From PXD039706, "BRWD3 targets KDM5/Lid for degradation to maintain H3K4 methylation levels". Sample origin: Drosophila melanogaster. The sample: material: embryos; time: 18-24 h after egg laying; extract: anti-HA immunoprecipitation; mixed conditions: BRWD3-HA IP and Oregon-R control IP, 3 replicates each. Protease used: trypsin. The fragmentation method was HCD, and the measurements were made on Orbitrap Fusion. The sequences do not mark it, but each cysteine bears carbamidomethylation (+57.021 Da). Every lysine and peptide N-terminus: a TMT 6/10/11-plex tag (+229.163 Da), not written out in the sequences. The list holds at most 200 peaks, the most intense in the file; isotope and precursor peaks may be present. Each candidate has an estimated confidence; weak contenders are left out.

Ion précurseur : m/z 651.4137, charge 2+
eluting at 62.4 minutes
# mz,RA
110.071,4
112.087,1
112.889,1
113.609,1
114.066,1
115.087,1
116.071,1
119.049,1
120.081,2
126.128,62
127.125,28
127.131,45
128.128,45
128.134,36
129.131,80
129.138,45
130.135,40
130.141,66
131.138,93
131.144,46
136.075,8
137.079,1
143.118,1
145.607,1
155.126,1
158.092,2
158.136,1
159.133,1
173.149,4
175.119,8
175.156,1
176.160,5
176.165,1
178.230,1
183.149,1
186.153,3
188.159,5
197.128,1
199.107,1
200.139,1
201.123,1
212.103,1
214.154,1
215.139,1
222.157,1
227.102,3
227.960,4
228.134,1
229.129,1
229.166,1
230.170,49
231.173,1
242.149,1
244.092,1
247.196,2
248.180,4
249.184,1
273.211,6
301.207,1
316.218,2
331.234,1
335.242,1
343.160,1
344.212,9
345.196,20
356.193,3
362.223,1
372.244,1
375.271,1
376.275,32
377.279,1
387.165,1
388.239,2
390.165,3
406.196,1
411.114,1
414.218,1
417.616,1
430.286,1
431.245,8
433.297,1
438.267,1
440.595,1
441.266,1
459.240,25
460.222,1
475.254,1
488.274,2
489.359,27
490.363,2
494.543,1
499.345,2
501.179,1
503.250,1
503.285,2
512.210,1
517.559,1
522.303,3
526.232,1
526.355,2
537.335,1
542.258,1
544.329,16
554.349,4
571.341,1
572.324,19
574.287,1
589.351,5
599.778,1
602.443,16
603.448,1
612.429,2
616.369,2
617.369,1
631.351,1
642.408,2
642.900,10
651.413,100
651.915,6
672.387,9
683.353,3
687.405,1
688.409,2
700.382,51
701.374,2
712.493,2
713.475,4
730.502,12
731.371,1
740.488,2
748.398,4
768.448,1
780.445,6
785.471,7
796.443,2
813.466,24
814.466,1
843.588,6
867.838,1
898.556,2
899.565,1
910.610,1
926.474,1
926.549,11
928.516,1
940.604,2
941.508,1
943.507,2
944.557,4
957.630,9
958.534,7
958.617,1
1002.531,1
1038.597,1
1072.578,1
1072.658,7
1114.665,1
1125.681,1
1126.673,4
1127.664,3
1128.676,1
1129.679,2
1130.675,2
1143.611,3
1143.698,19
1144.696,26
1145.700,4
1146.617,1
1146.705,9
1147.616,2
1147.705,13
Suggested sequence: DNLQILK
Posterior probability: 99%
Modifications: only the fixed ones
Elemental formula: C53[13C]8H106N12[15N]2O16
Theoretical neutral mass: 1300.8120 Da
Precursor mass error: +0.6 ppm
Bonds covered: 6 of 6
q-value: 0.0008
Protein's organism: Drosophila melanogaster
Measured neutral mass: 1300.813 Da
Assignments:
* 376.28 = y1+
* 489.36 = y2+
* 602.44 = y3+
* 730.50 = y4+
* 843.59 = y5+
* 957.63 = y6+
* 345.20 = b1+
* 459.24 = b2+
* 572.32 = b3+
* 700.38 = b4+
* 813.47 = b5+
* 926.55 = b6+
* 712.49 = y4-H2O+
* 713.48 = y4-NH3+
* 940.60 = y6-NH3+
* 683.35 = b4-NH3+
* 796.44 = b5-NH3+
* 431.25 = a2+
* 544.33 = a3+
* 672.39 = a4+
* 785.47 = a5+
* 898.56 = a6+
* 642.41 = prec-H2O++
* 642.90 = prec-NH3++
* 651.41 = prec++
* 200.14 = int NL-CO
* 214.15 = int LQ-CO
* 228.13 = int NL
* 242.15 = int LQ
* 356.19 = int NLQ
* 230.17 = whole tag
* 126.13 = reporter ion
* 127.13 = reporter ion
* 127.13 = reporter ion
* 128.13 = reporter ion
* 128.13 = reporter ion
* 129.13 = reporter ion
* 129.14 = reporter ion
* 130.14 = reporter ion
* 130.14 = reporter ion
* 131.14 = reporter ion
* 131.14 = reporter ion
* 231.17 = whole tag M+1
* 377.28 = y1+ M+1
* 490.36 = y2+ M+1
* 603.45 = y3+ M+1
* 651.92 = prec++ M+1
* 814.47 = b5+ M+1
* 899.57 = a6+ M+1